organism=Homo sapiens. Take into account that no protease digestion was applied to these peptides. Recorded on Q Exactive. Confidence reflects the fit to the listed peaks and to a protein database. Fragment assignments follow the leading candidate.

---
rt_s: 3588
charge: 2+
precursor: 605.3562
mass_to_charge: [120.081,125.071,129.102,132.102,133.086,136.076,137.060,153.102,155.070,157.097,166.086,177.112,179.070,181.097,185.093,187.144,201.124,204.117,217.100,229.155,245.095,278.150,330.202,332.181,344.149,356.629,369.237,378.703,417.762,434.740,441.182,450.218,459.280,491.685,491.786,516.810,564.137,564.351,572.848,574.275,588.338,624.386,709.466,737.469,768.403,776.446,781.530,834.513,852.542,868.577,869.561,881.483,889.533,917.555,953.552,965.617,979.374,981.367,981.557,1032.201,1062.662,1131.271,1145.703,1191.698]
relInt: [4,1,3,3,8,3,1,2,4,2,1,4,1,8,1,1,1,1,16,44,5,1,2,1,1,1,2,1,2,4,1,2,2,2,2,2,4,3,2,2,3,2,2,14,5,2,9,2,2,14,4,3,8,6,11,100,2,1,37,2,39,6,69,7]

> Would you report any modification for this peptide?
Yes. To report: oxidation on M1.

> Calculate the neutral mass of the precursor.
That works out to 1208.698 Da: (m/z − 1.00728) × 2.

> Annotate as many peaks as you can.
132.102 y1+, 229.155 y2+, 781.530 y7+, 965.617 y9+, 1062.662 y10+, 245.095 b2+, 434.740 b8++, 981.557 b9+, 181.097 b2-CH4SO+, 278.150 b3-CH4SO+, 917.555 b9-CH4SO+, 217.100 a2+, 157.097 internal-PS-CO, 185.093 internal-PS, 624.386 internal-PSGLRL

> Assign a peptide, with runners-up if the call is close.
M(+15.99)PPSGLRLLPL
Posterior probability: 0.99
Alternative assignments: none found